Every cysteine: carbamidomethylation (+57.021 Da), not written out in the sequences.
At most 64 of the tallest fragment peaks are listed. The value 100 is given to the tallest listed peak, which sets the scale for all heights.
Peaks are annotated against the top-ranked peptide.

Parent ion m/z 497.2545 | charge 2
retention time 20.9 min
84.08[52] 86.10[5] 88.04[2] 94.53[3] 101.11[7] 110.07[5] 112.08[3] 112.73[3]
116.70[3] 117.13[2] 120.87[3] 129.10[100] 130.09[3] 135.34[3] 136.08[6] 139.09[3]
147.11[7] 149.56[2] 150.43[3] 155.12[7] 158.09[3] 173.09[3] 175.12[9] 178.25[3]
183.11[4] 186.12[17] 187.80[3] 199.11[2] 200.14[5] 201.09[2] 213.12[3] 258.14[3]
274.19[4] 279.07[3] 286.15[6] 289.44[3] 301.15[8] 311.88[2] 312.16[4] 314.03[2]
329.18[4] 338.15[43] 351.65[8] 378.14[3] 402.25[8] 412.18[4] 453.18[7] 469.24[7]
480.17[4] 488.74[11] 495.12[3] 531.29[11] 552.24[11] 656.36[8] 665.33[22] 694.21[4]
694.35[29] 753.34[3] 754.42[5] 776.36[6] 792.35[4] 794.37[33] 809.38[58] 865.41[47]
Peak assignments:
  84.08 imm. K-NH3
  86.10 imm. L/I
  88.04 imm. D
  101.11 a1
  158.09 y1-NH3
  175.12 y1
  183.11 b2-NH3
  200.14 b2
  213.12 b4-NH3++
  312.16 b3-NH3
  329.18 b3
  338.15 y2
  453.18 y3
  488.74 p-NH3++
  552.24 y4
  656.36 b6
  665.33 y5
  776.36 y6-H2O
  794.37 y6
  865.41 y7
Best candidate: KAELVDM(+31.99)R
Confidence in the match: 90%
PTMs: dioxidation on M7 | Precursor error: -1.6 ppm | Share of listed intensity explained: 44% | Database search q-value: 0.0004 | Order taken from the database: none

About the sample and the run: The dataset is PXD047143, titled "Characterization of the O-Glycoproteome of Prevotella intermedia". Sampled organism(s): Prevotella intermedia ATCC 25611 = DSM 20706. Sample details: strain: ATCC 25611. Enzyme: trypsin. Acquisition instrument: Orbitrap Fusion Lumos.